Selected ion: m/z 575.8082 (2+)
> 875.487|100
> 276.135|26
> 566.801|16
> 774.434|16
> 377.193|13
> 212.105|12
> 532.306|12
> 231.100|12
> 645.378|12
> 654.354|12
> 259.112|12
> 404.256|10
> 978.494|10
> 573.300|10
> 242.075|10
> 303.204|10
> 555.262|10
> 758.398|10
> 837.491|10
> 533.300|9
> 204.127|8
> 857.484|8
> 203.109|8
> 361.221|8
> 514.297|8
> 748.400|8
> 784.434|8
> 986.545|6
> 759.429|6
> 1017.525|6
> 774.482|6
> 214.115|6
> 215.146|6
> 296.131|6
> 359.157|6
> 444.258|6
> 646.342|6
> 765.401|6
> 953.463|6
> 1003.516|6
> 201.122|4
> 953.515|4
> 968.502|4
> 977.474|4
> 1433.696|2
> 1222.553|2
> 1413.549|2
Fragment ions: y3 303.204, y4 404.256, y5 532.306, y7 774.434, y8 875.487, b2 276.135, y5-H2O 514.297, y8-H2O 857.484, b2-NH3 259.112, precursor-H2O²⁺ 566.801, int. TV 201.122, int. TE 231.100, int. QTE 359.157
Suggested sequence: FQTEIQTVGK
Conf.: 0.99
Molecular formula: C51H83N13O17
Calculated mass: 1149.6030 Da
Precursor error: -1.0 ppm
Share of listed intensity explained: 49%
Bond coverage: 5 of 9
Neutral mass: 1149.602 Da

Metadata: The analysed material came from Oncorhynchus mykiss. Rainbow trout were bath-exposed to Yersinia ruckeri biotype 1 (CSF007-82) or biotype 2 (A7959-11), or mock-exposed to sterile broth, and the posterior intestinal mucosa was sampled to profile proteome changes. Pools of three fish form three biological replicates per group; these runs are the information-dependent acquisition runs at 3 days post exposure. The sample: material: posterior intestinal mucosa; treatment: Yersinia ruckeri biotype 2 (A7959-11) bath exposure; time: 3 days post exposure; extract: FASP tryptic digest. Cleaved with trypsin. Source instrument: TripleTOF 5600.